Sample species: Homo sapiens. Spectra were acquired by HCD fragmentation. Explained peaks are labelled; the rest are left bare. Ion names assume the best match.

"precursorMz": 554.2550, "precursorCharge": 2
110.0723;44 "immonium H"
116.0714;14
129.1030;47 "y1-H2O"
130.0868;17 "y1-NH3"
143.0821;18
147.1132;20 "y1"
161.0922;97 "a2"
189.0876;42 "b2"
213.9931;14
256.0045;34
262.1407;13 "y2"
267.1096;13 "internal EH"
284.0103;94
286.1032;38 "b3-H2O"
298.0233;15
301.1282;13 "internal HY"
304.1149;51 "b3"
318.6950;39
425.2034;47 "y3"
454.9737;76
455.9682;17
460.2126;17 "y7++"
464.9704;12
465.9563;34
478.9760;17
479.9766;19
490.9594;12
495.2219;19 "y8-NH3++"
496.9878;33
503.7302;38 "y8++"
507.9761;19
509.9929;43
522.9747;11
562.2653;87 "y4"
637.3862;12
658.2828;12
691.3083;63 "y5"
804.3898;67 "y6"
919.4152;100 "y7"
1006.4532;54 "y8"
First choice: TSDLEHYDK (prob. 0.99)
Precursor mass error: +6.7 ppm | Matched intensity: 62% | From protein: Nucleobindin-2 (NUCB2, P80303) | Position in protein: 163-171 | Residues whose order the peaks leave open: none